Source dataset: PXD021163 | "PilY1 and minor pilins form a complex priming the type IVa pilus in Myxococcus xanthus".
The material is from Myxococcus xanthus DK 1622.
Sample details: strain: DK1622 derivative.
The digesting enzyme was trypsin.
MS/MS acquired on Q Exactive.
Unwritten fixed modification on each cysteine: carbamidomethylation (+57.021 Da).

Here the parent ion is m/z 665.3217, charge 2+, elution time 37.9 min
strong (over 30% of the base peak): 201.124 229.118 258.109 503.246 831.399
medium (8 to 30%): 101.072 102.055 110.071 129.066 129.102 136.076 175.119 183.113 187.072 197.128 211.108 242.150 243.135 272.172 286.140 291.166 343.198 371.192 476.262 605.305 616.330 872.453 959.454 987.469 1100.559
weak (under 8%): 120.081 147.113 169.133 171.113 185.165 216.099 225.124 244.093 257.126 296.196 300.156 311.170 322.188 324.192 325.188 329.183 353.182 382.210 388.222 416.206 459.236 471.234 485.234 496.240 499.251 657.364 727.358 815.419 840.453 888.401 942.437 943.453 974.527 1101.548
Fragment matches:
mz,ion
175.119,y_1
322.188,y_2
476.262,y_4
605.305,y_5
831.399,y_7
416.206,y_7 2+
959.454,y_8
129.066,b_2
258.109,b_3
371.192,b_4
499.251,b_5
459.236,y_4-NH3
942.437,y_8-NH3
353.182,b_4-H2O
101.072,a_2
343.198,a_4
187.072,internal GE
225.124,internal EL-H2O
242.150,internal LQ
243.135,internal EL
300.156,internal GEL
102.055,immonium E
120.081,immonium F
Suggested sequence: AGELQPEEPGFR
ID confidence: fairly confident, 90%
Formula: C58H88N16O20; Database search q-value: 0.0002; Source protein: Membrane protein (MXAN_2527, Q1D9C7); Neutral mass: 1328.629 Da; Order not shown by the fragments: A1-G2, P6-E7, P9-G10